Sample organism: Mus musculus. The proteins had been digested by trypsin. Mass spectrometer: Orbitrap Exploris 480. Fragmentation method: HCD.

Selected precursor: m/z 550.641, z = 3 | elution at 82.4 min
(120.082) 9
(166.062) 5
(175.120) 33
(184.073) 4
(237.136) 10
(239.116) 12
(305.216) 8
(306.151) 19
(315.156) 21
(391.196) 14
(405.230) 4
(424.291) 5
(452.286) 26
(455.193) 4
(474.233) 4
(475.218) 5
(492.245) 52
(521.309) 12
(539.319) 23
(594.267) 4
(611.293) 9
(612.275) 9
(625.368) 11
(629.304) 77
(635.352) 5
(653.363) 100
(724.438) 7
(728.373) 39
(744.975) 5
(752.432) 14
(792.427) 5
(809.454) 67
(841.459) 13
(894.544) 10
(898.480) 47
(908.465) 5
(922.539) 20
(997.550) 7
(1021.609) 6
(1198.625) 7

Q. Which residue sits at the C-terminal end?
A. R (arginine).

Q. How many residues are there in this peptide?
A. The peptide has 12 residues.

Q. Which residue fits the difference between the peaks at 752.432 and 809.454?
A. That is a gap of 57.022, so it matches glycine (G) (residue mass 57.021).

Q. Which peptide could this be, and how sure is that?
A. [+304.2071]-FSNVGLVHTSER, probability 99%

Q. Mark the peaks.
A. b3 = 653.363; y5 = 629.304; b5 = 809.454; y4 = 492.245; y8 = 898.480; y6 = 728.373; y1 = 175.120; b1 = 452.286; b2 = 539.319; y5^2+ = 315.156; b6 = 922.539; y5-H2O^2+ = 306.151; y3 = 391.196; b4 = 752.432; y7 = 841.459; internal-HT = 239.116; b2-H2O = 521.309; a3 = 625.368; internal-VH = 237.136; a6 = 894.544; immonium F = 120.082; y5-NH3 = 612.275; y5-H2O = 611.293; cleaved tag = 305.216; y9 = 997.550; y11 = 1198.625; a4 = 724.438; b7 = 1021.609; b3-H2O = 635.352; y4-NH3 = 475.218; b5-NH3 = 792.427; a1 = 424.291; internal-HTSE = 455.193; y4-H2O = 474.233

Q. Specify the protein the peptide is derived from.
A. SRC kinase signaling inhibitor 1 (Srcin1, Q9QWI6), residues 78 to 89.